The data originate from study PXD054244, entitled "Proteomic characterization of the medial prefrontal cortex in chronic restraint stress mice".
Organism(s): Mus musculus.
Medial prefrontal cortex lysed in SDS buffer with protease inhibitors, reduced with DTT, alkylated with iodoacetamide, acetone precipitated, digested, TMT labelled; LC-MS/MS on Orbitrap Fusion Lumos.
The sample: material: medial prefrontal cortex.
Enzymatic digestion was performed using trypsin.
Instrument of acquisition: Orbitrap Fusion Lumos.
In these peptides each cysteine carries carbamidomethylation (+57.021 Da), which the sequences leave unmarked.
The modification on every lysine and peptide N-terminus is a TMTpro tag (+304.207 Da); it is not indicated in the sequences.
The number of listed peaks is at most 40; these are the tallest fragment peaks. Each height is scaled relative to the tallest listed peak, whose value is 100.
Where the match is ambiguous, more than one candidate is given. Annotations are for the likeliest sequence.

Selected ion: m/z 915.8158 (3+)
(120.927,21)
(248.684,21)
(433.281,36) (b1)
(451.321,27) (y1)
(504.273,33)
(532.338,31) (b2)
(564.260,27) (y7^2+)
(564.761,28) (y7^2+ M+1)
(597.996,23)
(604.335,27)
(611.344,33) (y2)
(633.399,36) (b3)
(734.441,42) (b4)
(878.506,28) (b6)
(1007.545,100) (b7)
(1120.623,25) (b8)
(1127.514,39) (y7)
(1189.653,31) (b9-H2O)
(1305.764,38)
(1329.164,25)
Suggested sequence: QVTTSGEISLVAGAPSGCDCK, 90%
PTMs: only the fixed ones
Error: +10.4 ppm
Share of listed intensity explained: 72%
Bond coverage: 10 of 20
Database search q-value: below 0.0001
Protein's organism: Mus musculus
Measured neutral mass: 2744.426 Da
Stretches of unproven order: S5-G6, S9-A14, P15-D19